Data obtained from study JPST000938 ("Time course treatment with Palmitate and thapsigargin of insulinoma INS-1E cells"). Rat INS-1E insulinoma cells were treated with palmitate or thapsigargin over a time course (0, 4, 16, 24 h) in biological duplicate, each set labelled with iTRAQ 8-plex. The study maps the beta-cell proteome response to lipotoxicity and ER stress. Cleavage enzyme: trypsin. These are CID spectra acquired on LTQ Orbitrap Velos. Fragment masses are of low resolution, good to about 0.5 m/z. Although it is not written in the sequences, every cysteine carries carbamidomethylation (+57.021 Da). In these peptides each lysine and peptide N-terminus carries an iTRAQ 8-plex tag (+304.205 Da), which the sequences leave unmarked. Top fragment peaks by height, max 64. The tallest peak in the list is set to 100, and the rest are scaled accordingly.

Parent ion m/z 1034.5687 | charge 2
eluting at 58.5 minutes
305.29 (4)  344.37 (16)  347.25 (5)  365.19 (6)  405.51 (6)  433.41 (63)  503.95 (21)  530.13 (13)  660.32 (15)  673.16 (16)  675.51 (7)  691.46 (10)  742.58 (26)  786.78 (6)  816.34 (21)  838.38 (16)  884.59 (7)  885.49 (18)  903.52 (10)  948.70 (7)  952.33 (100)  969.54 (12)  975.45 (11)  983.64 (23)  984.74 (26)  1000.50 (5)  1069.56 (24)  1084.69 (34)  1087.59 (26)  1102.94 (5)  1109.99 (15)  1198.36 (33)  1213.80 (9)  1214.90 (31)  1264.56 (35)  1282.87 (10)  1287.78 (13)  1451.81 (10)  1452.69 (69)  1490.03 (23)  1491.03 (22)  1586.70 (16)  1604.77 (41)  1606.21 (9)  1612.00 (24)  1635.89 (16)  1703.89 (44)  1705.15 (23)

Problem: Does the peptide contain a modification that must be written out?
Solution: The answer is no.

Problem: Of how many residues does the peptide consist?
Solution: 16 residues.

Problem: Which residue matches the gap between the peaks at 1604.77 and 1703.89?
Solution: Measured gap 99.12 versus residue mass 99.07: a match to valine (V).

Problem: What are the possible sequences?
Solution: QALGPLVTELYDVQAF (secure)

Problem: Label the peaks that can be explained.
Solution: 365.19: y(3), 742.58: y(6), 984.74: y(8), 1451.81: y(13), 1635.89: y(15), 433.41: b(1), 884.59: b(6), 983.64: b(7), 1084.69: b(8), 1213.80: b(9), 1490.03: b(11), 1604.77: b(12), 1703.89: b(13), 347.25: y(3)-H2O, 838.38: y(7)-NH3, 1586.70: b(12)-H2O, 405.51: a(1), 1491.03: b(11) isotope

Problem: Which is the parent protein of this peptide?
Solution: Uridine 5'-monophosphate synthase (Umps, A0ABK0M2N2, Rattus norvegicus), residues 6 to 21.

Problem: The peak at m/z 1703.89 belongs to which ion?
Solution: The m/z 1703.89 peak is b(13), meaning the first 13 residues (QALGPLVTELYDV), charge 1+.

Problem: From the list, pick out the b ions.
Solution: b1, b6, b7, b8, b9, b11, b12 and b13.